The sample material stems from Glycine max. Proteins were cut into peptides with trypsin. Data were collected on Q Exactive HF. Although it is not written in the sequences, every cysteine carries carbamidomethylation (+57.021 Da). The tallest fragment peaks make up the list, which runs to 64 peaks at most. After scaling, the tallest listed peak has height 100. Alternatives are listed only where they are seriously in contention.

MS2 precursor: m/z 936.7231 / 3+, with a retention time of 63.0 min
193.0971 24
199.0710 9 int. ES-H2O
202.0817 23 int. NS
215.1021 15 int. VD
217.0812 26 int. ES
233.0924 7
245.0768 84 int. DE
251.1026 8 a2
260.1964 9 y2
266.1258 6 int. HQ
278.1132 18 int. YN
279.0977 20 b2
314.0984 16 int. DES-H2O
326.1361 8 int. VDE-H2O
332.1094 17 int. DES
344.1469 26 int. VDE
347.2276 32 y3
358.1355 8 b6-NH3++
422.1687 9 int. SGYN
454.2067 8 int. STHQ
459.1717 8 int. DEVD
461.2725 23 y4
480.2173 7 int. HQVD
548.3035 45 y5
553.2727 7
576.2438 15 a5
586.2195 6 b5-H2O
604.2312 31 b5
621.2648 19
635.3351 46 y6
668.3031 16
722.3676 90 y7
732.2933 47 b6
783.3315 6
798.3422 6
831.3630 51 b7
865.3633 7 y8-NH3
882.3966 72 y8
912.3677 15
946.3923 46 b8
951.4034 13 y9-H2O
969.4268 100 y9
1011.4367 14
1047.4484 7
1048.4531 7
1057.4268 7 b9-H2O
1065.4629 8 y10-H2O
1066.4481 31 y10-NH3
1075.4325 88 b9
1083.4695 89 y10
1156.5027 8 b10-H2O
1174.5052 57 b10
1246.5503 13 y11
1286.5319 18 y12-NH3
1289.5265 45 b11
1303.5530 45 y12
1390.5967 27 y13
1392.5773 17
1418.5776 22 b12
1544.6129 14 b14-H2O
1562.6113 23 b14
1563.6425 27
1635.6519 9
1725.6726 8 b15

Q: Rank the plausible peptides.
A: YDSTHQVDEVDESGYNSCSSSNSIK
Confidence in the match: confident, 99%